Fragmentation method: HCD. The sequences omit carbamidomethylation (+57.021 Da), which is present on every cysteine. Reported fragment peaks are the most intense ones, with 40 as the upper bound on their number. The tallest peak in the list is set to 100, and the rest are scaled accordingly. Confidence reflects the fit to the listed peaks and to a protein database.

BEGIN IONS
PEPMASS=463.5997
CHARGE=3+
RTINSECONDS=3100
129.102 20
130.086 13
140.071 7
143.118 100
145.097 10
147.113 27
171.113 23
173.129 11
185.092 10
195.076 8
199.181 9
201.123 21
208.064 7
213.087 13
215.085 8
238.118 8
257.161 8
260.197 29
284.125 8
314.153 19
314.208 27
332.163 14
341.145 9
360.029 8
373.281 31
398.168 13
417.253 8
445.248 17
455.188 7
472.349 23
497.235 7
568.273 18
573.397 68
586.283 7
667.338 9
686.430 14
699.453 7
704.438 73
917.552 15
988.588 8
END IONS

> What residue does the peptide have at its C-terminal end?
Lysine, symbol K.

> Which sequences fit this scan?
GIETAGGVMTVLIK
Certainty: near certain

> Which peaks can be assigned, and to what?
143.118 -> a2, 704.438 -> y6, 573.397 -> y5, 373.281 -> y3, 260.197 -> y2, 147.113 -> y1, 314.208 -> int(TVL), 171.113 -> b2, 472.349 -> y4, 201.123 -> int(TV), 129.102 -> y1-H2O, 314.153 -> int(VMT-H2O), 568.273 -> b7-H2O, 445.248 -> int(MTVL), 917.552 -> y9, 332.163 -> int(VMT), 686.430 -> y6-H2O, 130.086 -> y1-NH3, 173.129 -> int(TV-CO), 667.338 -> b8-H2O, 988.588 -> y10, 586.283 -> b7